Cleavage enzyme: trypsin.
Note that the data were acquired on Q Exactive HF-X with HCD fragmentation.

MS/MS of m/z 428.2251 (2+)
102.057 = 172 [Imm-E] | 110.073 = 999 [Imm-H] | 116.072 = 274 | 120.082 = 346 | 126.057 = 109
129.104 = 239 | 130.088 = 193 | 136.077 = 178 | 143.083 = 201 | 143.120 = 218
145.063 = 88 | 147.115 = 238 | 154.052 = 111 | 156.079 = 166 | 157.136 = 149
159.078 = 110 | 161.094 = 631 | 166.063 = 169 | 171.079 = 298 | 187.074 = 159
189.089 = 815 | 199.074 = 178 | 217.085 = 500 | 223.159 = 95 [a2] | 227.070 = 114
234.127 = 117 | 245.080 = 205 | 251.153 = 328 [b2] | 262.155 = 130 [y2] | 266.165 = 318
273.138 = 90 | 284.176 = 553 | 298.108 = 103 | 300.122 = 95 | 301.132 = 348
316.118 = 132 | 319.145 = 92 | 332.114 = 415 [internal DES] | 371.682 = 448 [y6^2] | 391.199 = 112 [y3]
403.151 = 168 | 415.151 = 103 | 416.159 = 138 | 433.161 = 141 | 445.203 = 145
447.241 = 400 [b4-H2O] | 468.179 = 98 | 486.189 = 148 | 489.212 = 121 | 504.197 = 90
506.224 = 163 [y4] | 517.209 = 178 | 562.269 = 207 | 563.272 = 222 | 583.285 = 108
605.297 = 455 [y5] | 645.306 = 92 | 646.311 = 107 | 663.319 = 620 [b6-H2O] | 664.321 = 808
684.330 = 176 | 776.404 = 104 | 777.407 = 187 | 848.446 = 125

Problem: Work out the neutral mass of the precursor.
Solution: It comes to 854.436 Da, via (m/z − 1.00728) × 2.

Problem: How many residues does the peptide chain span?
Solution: Residues: 7.

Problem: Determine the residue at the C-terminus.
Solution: R, arginine.

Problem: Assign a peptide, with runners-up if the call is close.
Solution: LHVDESR
How sure: 0.98